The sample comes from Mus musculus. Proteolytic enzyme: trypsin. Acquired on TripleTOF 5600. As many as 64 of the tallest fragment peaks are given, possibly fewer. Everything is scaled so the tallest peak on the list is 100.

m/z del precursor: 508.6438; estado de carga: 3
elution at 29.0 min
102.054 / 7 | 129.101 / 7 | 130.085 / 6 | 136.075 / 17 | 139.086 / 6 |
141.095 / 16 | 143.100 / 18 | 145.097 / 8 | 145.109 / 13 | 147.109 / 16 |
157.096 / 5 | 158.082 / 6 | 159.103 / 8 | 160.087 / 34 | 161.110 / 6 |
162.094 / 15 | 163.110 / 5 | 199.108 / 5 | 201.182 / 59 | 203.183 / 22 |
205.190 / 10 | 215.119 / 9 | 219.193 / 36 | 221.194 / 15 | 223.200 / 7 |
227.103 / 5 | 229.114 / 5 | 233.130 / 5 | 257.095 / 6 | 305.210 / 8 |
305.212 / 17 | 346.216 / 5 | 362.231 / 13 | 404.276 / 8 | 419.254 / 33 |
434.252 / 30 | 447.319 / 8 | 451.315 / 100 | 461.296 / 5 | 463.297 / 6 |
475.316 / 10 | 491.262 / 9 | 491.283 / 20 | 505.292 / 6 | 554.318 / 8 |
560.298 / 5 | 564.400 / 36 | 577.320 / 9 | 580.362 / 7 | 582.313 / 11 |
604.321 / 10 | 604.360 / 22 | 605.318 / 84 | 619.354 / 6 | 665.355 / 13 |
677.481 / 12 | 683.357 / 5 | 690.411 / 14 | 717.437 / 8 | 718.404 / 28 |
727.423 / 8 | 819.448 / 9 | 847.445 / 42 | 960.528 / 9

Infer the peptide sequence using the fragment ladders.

Charge 3+ and m/z 508.6438 put the neutral mass of the precursor at 1522.910 Da.

The y ions, taken from the C-terminus, build up from water plus a proton (19.018):
y1 451.315: +432.297 = K(+304.21)
y2 564.400: +113.085 = L/I
y3 677.481: +113.081 = L/I
Spacing between the final y ion and MH+: 846.44 = a gap of unknown composition

b series, N-terminal residue first, counted from a proton (1.007):
b1 434.252: +433.245 = E with the terminal +304.21
b2 491.283: +57.031 = G
b3 605.318: +114.035 = N
b4 718.404: +113.086 = L/I
b5 847.445: +129.041 = E
b6 960.528: +113.083 = L/I
What remains between the final b ion and the whole peptide (MH+, less water)? 545.38 = tentatively K(+304.21) + L/I, order unknown

The sequence assigned to this spectrum is [+304.2054]-EGNLELLK[+304.2054], and its computed mass is 1522.918 Da. Telling L from I takes more than these masses.

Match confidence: 99%
Assigned peaks:
ion	m/z
immonium E	102.054
tag ion	305.212
b1	434.252
y1	451.315
b2	491.283
y2	564.400
a3	577.320
b3	605.318
y3	677.481
a4	690.411
b4	718.404
a5	819.448
b5	847.445
b6	960.528